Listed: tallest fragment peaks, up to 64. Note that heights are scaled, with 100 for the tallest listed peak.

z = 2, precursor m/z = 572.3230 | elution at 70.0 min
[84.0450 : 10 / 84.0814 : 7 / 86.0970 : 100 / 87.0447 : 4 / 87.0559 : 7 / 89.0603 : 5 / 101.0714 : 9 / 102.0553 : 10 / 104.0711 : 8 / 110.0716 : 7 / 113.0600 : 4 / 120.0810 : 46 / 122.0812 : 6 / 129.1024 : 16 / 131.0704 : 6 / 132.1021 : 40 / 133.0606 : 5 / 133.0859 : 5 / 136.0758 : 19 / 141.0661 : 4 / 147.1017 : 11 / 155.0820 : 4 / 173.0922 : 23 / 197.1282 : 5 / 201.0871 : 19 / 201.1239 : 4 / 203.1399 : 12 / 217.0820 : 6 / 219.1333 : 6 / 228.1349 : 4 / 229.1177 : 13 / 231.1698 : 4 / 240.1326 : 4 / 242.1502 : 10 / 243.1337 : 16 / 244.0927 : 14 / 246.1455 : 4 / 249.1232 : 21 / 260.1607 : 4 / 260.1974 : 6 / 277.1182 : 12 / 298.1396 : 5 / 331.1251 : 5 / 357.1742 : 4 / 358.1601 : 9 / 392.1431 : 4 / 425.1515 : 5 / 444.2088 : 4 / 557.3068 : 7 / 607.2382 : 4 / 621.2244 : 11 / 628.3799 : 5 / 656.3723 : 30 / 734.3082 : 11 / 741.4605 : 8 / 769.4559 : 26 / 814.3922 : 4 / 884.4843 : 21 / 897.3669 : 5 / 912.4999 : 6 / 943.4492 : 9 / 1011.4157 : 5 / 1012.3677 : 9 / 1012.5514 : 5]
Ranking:
- REIGTVIDQI, 0.99
Intensity explained: 44%
Bond coverage: 5 of 9
From protein: Atlastin-2 (ATL2, Q8NHH9)
Location: 528-537
Precursor neutral mass: 1142.631 Da
Matched peaks:
m/z 86.0970: immonium L/I
m/z 132.1021: y1
m/z 656.3723: b6
m/z 769.4559: b7
m/z 884.4843: b8
m/z 243.1337: y2-NH3
m/z 84.0450: immonium E-H2O
m/z 102.0553: immonium E
m/z 242.1502: y2-H2O
m/z 101.0714: immonium Q
m/z 358.1601: y3-NH3
m/z 741.4605: a7
m/z 557.3068: b5
m/z 1012.5514: b9
m/z 628.3799: a6
m/z 357.1742: y3-H2O
m/z 260.1607: y2

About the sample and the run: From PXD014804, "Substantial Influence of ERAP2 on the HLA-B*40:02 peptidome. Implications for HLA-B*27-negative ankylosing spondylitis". The sample comes from Homo sapiens. Conditions of this sample: strain: HMy2.C1R transfected with HLA-B*40:02; material: B lymphoblastoid cells; extract: HLA class I-bound peptides (W6/32 immunoaffinity, acid elution). No protease was added before measurement. Data were collected with HCD fragmentation on Q Exactive.